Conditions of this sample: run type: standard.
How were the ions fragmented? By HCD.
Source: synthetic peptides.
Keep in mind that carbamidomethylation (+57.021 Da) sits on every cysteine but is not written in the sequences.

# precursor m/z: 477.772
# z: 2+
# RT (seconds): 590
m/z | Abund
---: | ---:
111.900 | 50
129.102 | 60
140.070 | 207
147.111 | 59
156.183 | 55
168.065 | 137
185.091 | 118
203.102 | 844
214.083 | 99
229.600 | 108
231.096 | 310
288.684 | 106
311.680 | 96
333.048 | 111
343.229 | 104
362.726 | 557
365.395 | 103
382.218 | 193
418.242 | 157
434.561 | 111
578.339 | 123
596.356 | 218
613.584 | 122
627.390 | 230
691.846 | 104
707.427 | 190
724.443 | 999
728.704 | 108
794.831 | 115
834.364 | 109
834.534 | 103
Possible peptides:
1. TEPQRPVK, 0.95
Mods: none
Molecular formula: C41H71N13O13
Monoisotopic mass: 953.5294 Da
Observed mass: 953.529 Da
Order not shown by the fragments: T1-E2, Q4-R5, P6-V7
Labelled peaks: y1 (147.111); y3 (343.229); y5 (627.390); y6 (724.443); y6++ (362.726); b2 (231.096); y1-H2O (129.102); y6-NH3 (707.427); y7-H2O++ (418.242); a2 (203.102); int PQR (382.218); int PQRPV (578.339)